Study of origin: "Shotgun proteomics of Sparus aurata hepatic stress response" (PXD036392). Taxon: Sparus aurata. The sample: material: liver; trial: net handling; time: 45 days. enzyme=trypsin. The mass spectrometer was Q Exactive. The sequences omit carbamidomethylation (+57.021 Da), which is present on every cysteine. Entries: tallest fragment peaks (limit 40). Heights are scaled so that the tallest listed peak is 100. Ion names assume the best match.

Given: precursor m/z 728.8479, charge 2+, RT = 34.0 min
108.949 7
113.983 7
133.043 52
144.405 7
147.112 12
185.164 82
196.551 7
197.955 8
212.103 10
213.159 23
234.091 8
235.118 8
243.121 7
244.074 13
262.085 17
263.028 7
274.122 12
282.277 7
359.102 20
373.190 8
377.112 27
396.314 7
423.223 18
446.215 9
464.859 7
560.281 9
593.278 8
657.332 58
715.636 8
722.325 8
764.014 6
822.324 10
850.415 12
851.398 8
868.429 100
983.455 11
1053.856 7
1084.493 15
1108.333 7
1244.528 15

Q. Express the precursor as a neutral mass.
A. 1455.681 Da = 2 × (m/z − 1.00728).

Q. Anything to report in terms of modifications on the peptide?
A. Nope.

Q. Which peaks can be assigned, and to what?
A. 147.11 y1, 423.22 y3, 560.28 y4, 657.33 y5, 868.43 y7, 983.46 y8, 1084.49 y9, 1244.53 y10, 213.16 b2, 373.19 b3, 850.42 y7-18, 851.40 y7-17, 185.16 a2, 212.10 internal PN, 234.09 internal CT-28, 235.12 internal PH, 244.07 internal CT-18, 262.09 internal CT, 274.12 internal IC, 359.10 internal CTD-18, 377.11 internal CTD, 446.22 internal PNPH, 593.28 internal PNPHF, 722.33 internal PNPHFE, 133.04 imm. C(cam)

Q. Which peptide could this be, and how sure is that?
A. VICTDPNPHFEK (confident)